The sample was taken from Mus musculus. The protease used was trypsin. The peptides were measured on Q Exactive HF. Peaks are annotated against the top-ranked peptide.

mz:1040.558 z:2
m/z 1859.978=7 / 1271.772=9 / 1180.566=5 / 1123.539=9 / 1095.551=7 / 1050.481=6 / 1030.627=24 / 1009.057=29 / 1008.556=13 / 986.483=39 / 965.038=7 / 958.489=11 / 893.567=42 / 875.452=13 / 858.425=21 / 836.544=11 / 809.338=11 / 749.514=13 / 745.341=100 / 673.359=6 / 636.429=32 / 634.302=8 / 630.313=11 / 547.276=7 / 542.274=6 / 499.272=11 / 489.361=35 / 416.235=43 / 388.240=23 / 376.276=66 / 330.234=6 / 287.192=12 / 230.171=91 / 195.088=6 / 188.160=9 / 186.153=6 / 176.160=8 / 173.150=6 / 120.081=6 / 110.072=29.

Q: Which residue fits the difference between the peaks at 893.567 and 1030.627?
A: gap=137.060; residue=histidine (H); residue mass=137.059

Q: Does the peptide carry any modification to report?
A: Yes, specifically a TMT 6/10/11-plex tag on the N-terminus, oxidation on M4 and a TMT 6/10/11-plex tag on K14.

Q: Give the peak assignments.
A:
y1+ 376.276
y2+ 489.361
y3+ 636.429
y4+ 749.514
y5+ 836.544
y6+ 893.567
y7+ 1030.627
y9+ 1271.772
b1+ 287.192
b2+ 416.235
b3+ 547.276
b5+ 809.338
b7+ 1050.481
b4-CH4SO+ 630.313
b5-CH4SO+ 745.341
b6-CH4SO+ 858.425
b7-CH4SO+ 986.483
b8-CH4SO+ 1123.539
b9-CH4SO+ 1180.566
a2+ 388.240
precursor-CH4SO++ 1008.556
int HG 195.088
immonium H 110.072
immonium F 120.081
cleaved tag 230.171
precursor-CH4SO++ isotope 1009.057

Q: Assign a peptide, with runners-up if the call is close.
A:
  [TMT6plex]-GEMM[Oxidation]DLQHGSLFLK[TMT6plex]	98%

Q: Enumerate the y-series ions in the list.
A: y1, y2, y3, y4, y5, y6, y7 and y9.

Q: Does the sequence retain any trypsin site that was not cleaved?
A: It has none.

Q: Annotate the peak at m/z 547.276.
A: The peak at m/z 547.276 is b3+: the first 3 residues (GEM), charge 1+.

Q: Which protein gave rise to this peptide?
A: L-lactate dehydrogenase A chain (Ldha, P06151), residues 60 to 73.